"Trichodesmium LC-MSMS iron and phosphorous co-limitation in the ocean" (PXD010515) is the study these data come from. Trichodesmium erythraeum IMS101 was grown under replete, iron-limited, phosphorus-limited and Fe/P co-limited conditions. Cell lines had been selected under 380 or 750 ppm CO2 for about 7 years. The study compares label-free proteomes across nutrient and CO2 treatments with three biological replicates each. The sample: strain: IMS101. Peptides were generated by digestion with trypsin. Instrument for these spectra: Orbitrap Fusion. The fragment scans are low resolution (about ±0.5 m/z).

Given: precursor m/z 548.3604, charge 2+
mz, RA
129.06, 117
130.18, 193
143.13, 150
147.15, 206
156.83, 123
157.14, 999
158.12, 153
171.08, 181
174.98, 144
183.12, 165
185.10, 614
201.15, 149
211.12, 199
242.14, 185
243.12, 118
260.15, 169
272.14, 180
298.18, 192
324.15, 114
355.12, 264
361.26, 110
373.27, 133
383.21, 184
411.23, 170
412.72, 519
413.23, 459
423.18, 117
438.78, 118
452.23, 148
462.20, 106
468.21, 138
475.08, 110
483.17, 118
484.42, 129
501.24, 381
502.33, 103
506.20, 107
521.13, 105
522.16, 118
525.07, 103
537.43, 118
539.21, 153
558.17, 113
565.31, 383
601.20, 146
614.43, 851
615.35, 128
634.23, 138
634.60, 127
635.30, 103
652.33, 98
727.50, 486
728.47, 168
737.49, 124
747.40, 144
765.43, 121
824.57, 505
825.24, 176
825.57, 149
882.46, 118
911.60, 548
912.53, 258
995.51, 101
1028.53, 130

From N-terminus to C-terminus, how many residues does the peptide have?
Residue count: 10.

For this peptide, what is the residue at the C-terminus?
It is lysine (K).

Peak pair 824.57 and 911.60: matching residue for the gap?
Difference 87.03, in line with serine (S) (residue mass 87.03).

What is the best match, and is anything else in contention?
AISPLIQLLK
Confidence: 99%

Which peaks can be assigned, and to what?
- 129.06: y1-H2O
- 147.15: y1
- 157.14: a2
- 185.10: b2
- 242.14: y2-H2O
- 260.15: y2
- 272.14: b3
- 373.27: y3
- 412.72: y7²⁺
- 501.24: y4
- 502.33: y4 13C
- 539.21: precursor-H2O²⁺
- 614.43: y5
- 615.35: y5 13C
- 727.50: y6
- 728.47: y6 13C
- 824.57: y7
- 911.60: y8
- 912.53: y8 13C